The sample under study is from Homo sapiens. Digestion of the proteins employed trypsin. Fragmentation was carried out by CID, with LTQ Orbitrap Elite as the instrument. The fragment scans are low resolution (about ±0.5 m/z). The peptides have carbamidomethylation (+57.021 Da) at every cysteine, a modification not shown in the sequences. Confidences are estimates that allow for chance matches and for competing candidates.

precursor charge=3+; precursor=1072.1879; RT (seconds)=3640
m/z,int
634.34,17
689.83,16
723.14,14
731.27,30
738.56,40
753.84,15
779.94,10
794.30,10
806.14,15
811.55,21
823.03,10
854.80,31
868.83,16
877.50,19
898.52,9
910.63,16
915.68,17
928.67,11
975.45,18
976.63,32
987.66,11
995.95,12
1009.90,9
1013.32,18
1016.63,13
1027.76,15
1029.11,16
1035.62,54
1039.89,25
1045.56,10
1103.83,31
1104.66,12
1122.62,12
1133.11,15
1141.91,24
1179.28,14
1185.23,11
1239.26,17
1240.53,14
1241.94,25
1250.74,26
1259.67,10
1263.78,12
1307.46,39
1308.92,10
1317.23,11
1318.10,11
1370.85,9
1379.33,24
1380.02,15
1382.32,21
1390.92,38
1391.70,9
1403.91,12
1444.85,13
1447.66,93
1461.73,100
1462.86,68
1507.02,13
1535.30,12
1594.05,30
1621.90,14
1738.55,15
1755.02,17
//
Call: [+27.9949]-GHVLFRPTVSQQQSCPTCSTSLLNGHFK, 0.90
Formula: C138H216N42O43S2; Theoretical neutral mass: 3213.5448 Da; Error: -0.9 ppm; Explained intensity: 57%; Protein: Inter-alpha-trypsin inhibitor heavy chain H1 (ITIH1, P19827); Observed mass: 3213.542 Da
Peak identities: 915.68 (y8), 1016.63 (y9), 1103.83 (y10), 1263.78 (y11), 1461.73 (y13), 1621.90 (y14), 854.80 (y15^2+), 794.30 (y21^3+), 1239.26 (y22^2+), 1317.23 (y23^2+), 1390.92 (y24^2+), 1447.66 (y25^2+), 738.56 (b6), 1035.62 (b9), 1122.62 (b10), 1507.02 (b13), 1594.05 (b14), 877.50 (b15^2+), 976.63 (b17^2+), 1307.46 (b23^2+), 898.52 (y8-NH3), 1444.85 (y13-NH3), 1185.23 (b21-H2O^2+), 811.55 (y14^2+ or y7-NH3), 1250.74 (b11 or b22^2+), 1462.86 (y13 isotope)